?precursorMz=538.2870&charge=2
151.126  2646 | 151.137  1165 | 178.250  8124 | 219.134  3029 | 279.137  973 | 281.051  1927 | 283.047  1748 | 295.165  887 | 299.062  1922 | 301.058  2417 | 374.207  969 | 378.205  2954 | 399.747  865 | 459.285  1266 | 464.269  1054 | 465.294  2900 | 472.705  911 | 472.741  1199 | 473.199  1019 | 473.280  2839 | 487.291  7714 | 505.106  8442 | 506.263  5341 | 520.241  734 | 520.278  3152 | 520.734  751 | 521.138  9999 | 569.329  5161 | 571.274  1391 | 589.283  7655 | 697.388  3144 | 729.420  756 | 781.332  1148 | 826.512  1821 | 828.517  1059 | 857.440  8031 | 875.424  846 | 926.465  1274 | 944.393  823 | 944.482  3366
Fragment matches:
* 219.134 = y2
* 589.283 = y6
* 374.207 = b3
* 487.291 = b4
* 857.440 = b8
* 571.274 = y6-H2O
* 926.465 = b9-H2O
Peptide candidates:
  LPYLPSGESL (good)
Chemical formula: C50H78N10O16
Calculated monoisotopic mass: 1074.5597 Da
Error: -0.3 ppm
Matched intensity: 27%
Cleavages seen: 3 of 9
Protein: Proteasomal ubiquitin receptor ADRM1 (ADRM1, Q16186)
Probable second peptide in the scan: VLQDIQVM[Oxidation]L [z=2] - y2 279.137, y3 378.205, y4 506.263, b5 569.329, b6 697.388

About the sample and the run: The specimen is from Homo sapiens. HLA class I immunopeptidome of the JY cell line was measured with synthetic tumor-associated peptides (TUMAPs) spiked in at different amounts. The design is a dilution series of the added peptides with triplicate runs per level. Recorded for this sample: strain: JY cell line. Was there a digestion step? No, the peptides were measured without protease treatment. Fragmented using CID.